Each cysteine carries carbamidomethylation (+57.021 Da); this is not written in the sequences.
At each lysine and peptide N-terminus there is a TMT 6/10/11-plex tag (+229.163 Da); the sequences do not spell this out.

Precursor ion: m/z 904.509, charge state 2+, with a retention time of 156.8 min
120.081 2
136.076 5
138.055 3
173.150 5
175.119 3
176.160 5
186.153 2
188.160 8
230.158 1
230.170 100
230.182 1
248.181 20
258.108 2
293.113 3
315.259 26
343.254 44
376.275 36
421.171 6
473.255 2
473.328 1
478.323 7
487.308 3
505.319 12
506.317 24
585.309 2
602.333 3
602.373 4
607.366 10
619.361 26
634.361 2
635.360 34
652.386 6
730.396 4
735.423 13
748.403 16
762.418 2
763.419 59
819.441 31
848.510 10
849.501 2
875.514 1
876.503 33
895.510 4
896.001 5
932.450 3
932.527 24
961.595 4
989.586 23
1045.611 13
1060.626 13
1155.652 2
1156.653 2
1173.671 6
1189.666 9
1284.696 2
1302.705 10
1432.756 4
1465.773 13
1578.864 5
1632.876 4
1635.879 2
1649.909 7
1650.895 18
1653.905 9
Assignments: imm(Y) at 136.076; cleaved tag at 230.170; int. EQ at 258.108; int. YE at 293.113; a1+ at 315.259; b1+ at 343.254; y1+ at 376.275; int. YEQ at 421.171; a2+ at 478.323; y2-H2O+ at 487.308; y2+ at 505.319; b2+ at 506.317; y3-NH3+ at 602.333; a3+ at 607.366; y3+ at 619.361; b3+ at 635.360; y4-H2O+ at 730.396; a4+ at 735.423; y4+ at 748.403; b4+ at 763.419; y5+ at 819.441; a5+ at 848.510; b5+ at 876.503; parent-H2O++ at 895.510; parent-NH3++ at 896.001; y6+ at 932.527; a6+ at 961.595; b6+ at 989.586; y7+ at 1045.611; b7+ at 1060.626; y8-H2O+ at 1155.652; y8-H2O+ M+1 at 1156.653; y8+ at 1173.671; b8+ at 1189.666; y9-H2O+ at 1284.696; y9+ at 1302.705; b10+ at 1432.756; y10+ at 1465.773
Potential peptides:
1. LYEQILAENEK - 0.90
Modified residues: only the fixed ones
Molecular formula: C76[13C]8H136N16[15N]2O25
Theoretical neutral mass: 1807.0133 Da
Bonds covered: 10 of 10
Source protein: Protein phosphatase 1 regulatory subunit 12A (PPP1R12A, O14974)
Order taken from the database: none

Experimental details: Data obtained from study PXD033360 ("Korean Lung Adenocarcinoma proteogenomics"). Source species: Homo sapiens. Sample conditions: material: lung tissue; clinical group: never-smoker lung adenocarcinoma without EGFR or ALK alteration; extract: tryptic peptides, high-pH reversed-phase fraction, global proteome; fraction: 14. enzyme=trypsin. MS/MS on Q Exactive, fragmentation by HCD.